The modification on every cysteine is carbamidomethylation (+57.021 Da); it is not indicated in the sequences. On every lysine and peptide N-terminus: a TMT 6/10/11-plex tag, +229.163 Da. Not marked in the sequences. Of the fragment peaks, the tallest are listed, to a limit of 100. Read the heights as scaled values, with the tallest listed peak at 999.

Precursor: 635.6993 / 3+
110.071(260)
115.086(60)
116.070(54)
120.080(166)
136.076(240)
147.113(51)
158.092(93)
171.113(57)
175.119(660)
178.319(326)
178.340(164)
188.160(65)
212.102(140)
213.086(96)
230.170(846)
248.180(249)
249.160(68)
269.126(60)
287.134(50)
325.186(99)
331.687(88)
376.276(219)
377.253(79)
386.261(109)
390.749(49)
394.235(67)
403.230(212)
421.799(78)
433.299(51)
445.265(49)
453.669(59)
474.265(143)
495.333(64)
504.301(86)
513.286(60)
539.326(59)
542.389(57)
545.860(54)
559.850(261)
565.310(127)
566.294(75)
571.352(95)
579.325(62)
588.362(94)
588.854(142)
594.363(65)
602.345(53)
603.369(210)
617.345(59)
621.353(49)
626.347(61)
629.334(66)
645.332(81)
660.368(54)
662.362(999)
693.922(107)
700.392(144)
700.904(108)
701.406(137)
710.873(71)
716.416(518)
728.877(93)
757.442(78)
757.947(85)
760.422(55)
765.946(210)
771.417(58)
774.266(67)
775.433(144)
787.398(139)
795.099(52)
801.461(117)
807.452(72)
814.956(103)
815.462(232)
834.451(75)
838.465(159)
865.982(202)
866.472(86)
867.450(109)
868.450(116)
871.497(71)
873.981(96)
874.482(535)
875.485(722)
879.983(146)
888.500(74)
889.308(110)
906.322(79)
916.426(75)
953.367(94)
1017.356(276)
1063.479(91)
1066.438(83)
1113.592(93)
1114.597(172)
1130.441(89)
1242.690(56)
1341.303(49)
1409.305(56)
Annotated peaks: 175.12: y1 +R, 474.27: y4 +VAE, 787.40: y7 +SPE, 916.43: y8 +E, 710.87: y10++ +KF, 760.42: y11++ +V, 386.26: b2 +GV, 421.80: b4++ +VK, 495.33: b5++ +F, 559.85: b6++ +E, 603.37: b7++ +S, 716.42: b9++ +PE, 765.95: b10++ +V, 801.46: b11++ +A, 865.98: b12++ +E, 158.09: y1-NH3, 287.13: y2-NH3, 594.36: b7-H2O++, 757.44: b10-NH3++, 120.08: immonium F, 230.17: cleaved tag, 757.95: b10-NH3++ M+1
Likeliest peptide: GVVKFESPEVAER (confidence 0.99)
Chemical formula: C80[13C]8H143N19[15N]2O25; Explained intensity: 30%; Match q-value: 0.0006; From protein: Heterogeneous nuclear ribonucleoprotein M (HNRNPM, P52272); Termini: one end was not made by the enzyme

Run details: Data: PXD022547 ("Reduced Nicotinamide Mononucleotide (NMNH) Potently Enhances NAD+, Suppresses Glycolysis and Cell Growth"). Taxon: Homo sapiens. Sample details: material: cultured cells. Digest: trypsin. The mass spectrometer used was Orbitrap Fusion Lumos, with HCD as the fragmentation method.